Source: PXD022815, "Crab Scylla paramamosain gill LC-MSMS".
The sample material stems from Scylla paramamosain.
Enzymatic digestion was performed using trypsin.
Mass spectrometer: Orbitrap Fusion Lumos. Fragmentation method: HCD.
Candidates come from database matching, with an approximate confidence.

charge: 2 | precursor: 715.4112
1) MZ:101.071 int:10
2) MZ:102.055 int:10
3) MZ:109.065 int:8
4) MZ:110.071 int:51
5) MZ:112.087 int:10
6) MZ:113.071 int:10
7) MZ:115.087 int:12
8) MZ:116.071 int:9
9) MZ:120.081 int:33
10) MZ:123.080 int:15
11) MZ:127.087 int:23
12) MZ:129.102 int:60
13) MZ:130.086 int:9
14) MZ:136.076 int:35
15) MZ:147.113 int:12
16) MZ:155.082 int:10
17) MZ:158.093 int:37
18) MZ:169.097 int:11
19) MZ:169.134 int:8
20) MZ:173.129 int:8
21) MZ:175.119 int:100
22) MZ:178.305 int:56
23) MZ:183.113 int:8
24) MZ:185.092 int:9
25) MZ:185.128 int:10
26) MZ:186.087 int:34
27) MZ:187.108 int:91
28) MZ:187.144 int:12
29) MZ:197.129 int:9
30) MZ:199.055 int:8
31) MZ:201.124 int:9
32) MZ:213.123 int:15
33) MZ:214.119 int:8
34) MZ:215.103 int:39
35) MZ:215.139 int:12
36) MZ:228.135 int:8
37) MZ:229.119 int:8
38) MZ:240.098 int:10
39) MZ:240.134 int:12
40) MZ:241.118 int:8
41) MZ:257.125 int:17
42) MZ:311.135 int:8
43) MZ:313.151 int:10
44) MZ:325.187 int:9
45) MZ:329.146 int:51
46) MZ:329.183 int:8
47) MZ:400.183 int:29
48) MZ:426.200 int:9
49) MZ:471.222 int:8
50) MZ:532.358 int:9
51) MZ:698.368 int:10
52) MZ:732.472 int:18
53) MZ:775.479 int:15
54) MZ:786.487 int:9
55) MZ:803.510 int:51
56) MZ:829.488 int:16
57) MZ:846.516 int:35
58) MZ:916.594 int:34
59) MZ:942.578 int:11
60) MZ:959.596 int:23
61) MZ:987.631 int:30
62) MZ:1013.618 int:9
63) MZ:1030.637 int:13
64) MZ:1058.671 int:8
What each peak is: 175.119 is y1+ +R | 775.479 is y6+ | 846.516 is y7+ +A | 959.596 is y8+ +I | 1030.637 is y9+ +A | 215.103 is b2+ +DV | 329.146 is b3+ +N | 400.183 is b4+ +A | 471.222 is b5+ +A | 158.093 is y1-NH3+ | 829.488 is y7-NH3+ | 942.578 is y8-NH3+ | 1013.618 is y9-NH3+ | 311.135 is b3-H2O+ | 187.108 is a2+ | 257.125 is int. NAA | 112.087 is imm. R-NH3
Top candidate: DVNAAIASIK[Carbamyl]TKR
Estimated confidence: doubtful, 25%
Could also be: DVNAAIASIKTK[Carbamyl]R [doubtful, 25%]
Observed mass: 1428.808 Da